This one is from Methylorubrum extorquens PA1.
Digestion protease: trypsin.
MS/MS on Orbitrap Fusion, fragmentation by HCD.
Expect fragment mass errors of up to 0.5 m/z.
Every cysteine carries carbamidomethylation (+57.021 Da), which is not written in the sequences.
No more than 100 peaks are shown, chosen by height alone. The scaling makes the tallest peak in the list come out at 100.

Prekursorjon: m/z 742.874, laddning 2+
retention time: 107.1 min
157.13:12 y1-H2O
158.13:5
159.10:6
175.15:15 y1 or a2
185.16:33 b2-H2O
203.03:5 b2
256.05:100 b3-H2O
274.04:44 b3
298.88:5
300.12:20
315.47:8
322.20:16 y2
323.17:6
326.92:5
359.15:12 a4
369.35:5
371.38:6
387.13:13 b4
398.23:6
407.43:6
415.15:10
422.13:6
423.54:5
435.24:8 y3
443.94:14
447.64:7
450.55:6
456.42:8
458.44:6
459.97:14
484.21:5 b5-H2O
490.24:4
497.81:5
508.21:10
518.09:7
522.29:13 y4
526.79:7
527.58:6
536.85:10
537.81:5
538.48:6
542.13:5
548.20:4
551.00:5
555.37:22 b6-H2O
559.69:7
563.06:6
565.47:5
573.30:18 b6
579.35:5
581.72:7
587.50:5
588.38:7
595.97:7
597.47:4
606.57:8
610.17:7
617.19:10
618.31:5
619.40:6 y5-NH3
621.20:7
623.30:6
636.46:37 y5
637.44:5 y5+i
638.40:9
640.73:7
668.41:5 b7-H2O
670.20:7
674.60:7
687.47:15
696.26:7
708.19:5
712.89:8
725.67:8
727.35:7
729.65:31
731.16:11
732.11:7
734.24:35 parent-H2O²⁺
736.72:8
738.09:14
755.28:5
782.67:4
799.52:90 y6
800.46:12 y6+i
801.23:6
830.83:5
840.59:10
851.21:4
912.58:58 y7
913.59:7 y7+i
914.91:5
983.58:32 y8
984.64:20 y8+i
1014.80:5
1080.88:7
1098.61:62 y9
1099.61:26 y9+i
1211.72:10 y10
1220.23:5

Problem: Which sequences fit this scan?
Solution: DSAIDALYNSLFR [confident, 99%]

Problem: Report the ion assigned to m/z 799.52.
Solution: m/z 799.52 is identified as y6, representing the last 6 residues (YNSLFR), charge 1+.

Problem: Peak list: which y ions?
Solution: y2, y3, y4, y5, y6, y7, y8, y9 and y10.

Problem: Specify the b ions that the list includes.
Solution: b2, b3, b4 and b6.

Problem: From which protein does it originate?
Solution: Phosphate-specific transport system accessory protein PhoU (BK022_04645, A0A1S1P8U5), residues 158 to 170 (other genes whose proteins hold it: 1).